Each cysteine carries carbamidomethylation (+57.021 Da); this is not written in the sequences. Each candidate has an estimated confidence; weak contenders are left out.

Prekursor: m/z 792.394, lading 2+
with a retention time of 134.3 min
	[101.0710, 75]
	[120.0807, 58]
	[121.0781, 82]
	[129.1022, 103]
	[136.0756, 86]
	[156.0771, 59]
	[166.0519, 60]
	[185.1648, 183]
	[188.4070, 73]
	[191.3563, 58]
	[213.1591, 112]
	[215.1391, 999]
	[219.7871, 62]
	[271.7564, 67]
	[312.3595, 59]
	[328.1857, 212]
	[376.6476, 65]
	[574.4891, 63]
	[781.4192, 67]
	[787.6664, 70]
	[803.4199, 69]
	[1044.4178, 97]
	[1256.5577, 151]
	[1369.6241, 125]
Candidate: VLDFSNNAHSGNIPV, probability 0.85
Theoretical neutral mass: 1582.7740 Da
Intensity explained: 60%
Backbone bonds with an ion: 4 of 14
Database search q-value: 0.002
Neutral mass: 1582.773 Da
Cleavage: one end was not made by the enzyme
Order not fixed by the main ion series: V1-L2, F4-N12, P14-V15
Assigned peaks: 215.1391 -> y2; 213.1591 -> b2; 328.1857 -> b3; 1256.5577 -> b12; 1369.6241 -> b13; 185.1648 -> a2; 120.0807 -> Imm-F

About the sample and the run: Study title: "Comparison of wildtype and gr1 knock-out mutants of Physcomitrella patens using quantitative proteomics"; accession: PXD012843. Sample species: Physcomitrium patens. Experimental condition: material: protonema; treatment: low light; mixed genotypes: wild type background (plastid roGFP2 sensor line) and gr1 knockout. Protein digestion was performed with trypsin. Peptides were fragmented with HCD and the spectra were recorded on Q Exactive.